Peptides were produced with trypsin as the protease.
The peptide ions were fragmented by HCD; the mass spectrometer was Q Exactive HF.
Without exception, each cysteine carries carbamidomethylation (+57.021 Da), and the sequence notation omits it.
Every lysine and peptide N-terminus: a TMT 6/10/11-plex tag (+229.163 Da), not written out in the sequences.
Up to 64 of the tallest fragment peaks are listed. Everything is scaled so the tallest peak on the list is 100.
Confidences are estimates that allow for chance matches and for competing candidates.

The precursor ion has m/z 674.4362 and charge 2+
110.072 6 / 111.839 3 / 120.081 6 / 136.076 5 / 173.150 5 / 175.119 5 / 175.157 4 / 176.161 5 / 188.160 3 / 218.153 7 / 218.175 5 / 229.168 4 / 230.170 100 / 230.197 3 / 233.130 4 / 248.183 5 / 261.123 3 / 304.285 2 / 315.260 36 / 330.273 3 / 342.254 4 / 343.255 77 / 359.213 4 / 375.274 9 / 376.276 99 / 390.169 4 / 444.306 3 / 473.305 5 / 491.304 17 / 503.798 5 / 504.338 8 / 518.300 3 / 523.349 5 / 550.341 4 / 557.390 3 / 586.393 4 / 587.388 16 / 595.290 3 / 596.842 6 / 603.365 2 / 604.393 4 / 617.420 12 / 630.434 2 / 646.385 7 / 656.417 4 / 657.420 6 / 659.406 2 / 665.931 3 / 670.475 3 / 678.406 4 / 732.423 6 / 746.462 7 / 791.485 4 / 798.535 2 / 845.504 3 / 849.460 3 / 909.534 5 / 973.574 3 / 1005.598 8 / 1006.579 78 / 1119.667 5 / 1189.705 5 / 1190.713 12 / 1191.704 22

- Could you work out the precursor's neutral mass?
  It is 1346.858 Da, since (m/z − 1.00728) × 2 gives that value.

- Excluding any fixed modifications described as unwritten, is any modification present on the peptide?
  None to report.

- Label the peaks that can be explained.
  m/z 230.17: intact tag
m/z 315.26: a1
m/z 343.26: b1
m/z 376.28: y1
m/z 444.31: b2
m/z 550.34: y3
m/z 557.39: b3
m/z 665.93: prec-NH3²⁺
m/z 670.48: b4
m/z 678.41: y4
m/z 791.49: y5
m/z 798.54: b5
m/z 1005.60: y7

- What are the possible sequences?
  ITLLQSSK
P(correct): 0.98